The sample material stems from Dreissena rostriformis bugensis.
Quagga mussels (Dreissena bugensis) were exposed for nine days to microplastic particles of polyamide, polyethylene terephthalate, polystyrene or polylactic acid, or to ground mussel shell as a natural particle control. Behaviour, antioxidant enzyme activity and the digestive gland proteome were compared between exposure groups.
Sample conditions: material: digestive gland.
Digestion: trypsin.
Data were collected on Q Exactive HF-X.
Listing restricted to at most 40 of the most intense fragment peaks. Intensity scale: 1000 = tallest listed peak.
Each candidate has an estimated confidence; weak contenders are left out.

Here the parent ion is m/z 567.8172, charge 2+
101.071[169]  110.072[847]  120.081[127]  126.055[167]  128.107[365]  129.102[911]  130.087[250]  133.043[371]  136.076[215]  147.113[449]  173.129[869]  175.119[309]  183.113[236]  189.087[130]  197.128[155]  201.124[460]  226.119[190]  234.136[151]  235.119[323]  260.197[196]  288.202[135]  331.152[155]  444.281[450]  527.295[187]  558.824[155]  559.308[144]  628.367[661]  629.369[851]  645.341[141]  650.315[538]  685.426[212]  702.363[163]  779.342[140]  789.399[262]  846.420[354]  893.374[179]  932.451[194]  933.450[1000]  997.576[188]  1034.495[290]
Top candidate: HPNTPQVTLK - high
Mods: none | Mass error: +0.5 ppm | Matched intensity: 29% | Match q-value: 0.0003 | Source protein: Uncharacterized protein (DPMN_118691, A0A9D4JRB3) | Order not shown by the fragments: N3-T4, P5-T8
Matched peaks:
101.071[169] [Q immonium]  110.072[847] [H immonium]  120.081[127] [?]  126.055[167] [?]  128.107[365] [?]  129.102[911] [y1-H2O+]  130.087[250] [y1-NH3+]  133.043[371] [?]  136.076[215] [?]  147.113[449] [y1+]  173.129[869] [?]  175.119[309] [?]  183.113[236] [?]  189.087[130] [?]  197.128[155] [?]  201.124[460] [?]  226.119[190] [?]  234.136[151] [?]  235.119[323] [b2+]  260.197[196] [y2+]  288.202[135] [?]  331.152[155] [b3-H2O+]  444.281[450] [?]  527.295[187] [?]  558.824[155] [?]  559.308[144] [precursor-NH3++]  628.367[661] [?]  629.369[851] [?]  645.341[141] [?]  650.315[538] [?]  685.426[212] [y6+]  702.363[163] [?]  779.342[140] [?]  789.399[262] [?]  846.420[354] [?]  893.374[179] [?]  932.451[194] [?]  933.450[1000] [?]  997.576[188] [y9+]  1034.495[290] [?]